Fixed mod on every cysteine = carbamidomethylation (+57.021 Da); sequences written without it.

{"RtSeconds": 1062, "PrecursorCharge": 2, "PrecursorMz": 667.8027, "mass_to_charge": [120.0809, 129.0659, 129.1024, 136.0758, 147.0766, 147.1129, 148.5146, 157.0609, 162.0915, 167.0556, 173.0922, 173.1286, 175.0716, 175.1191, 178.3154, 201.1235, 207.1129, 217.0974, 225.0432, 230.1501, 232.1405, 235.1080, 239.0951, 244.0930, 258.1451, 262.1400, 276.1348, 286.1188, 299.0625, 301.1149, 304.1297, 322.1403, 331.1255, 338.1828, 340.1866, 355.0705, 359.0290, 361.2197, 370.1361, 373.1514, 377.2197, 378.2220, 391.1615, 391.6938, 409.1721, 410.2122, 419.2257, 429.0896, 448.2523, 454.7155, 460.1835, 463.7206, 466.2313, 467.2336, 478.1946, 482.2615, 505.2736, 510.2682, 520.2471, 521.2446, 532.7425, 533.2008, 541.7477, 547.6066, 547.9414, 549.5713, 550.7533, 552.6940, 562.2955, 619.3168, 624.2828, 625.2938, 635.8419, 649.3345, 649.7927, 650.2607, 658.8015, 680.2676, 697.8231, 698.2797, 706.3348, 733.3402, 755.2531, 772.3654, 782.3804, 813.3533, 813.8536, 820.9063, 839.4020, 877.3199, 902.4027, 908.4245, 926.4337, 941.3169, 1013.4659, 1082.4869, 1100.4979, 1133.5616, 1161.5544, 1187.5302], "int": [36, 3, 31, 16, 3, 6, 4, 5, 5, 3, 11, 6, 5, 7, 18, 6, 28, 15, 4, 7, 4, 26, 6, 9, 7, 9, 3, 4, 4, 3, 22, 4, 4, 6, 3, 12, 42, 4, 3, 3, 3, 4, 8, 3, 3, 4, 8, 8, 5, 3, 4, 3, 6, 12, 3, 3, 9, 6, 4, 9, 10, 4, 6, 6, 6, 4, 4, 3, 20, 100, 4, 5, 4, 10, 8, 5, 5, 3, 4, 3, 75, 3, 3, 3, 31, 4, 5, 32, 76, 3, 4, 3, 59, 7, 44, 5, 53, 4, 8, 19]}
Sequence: FSSSSGYGGGSSRV (confidence 0.99)
Modified residues: none | Molecular formula: C55H83N17O22 | Error: +0.7 ppm | Matched intensity: 54% | Backbone bonds with an ion: 11 of 13 | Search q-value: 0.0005 | Organism: Homo sapiens | Measured neutral mass: 1333.591 Da | Cleavage: one end was not made by the enzyme | Residues whose order the peaks leave open: S12-V14
Explained peaks: {"619.3168": "y7", "839.4020": "y9", "926.4337": "y10", "1100.4979": "y12", "1013.4659": "y11", "120.0809": "imm(F)", "782.3804": "y8", "207.1129": "a2", "235.1080": "b2", "304.1297": "b3-H2O", "562.2955": "y6", "1187.5302": "y13", "136.0758": "imm(Y)", "217.0974": "b2-H2O", "505.2736": "y5", "391.1615": "b4-H2O", "541.7477": "y12-H2O++", "658.8015": "parent-H2O++", "157.0609": "internal SS-H2O", "175.0716": "internal SS", "1082.4869": "y12-H2O", "448.2523": "y4", "361.2197": "y3", "322.1403": "b3", "550.7533": "y12++", "478.1946": "b5-H2O", "391.6938": "y8++", "147.0766": "internal SS-CO", "698.2797": "b7-H2O", "454.7155": "y10-H2O++", "908.4245": "y10-H2O", "409.1721": "b4", "463.7206": "y10++"}

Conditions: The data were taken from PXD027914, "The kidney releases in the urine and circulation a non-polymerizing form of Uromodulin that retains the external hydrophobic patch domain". In terms of species, the sample is from Homo sapiens. Recorded for this sample: method: Orbitrap Fusion Lumos, trypsin digest, EThcD. The digestion used trypsin. Precursor fragmentation: HCD.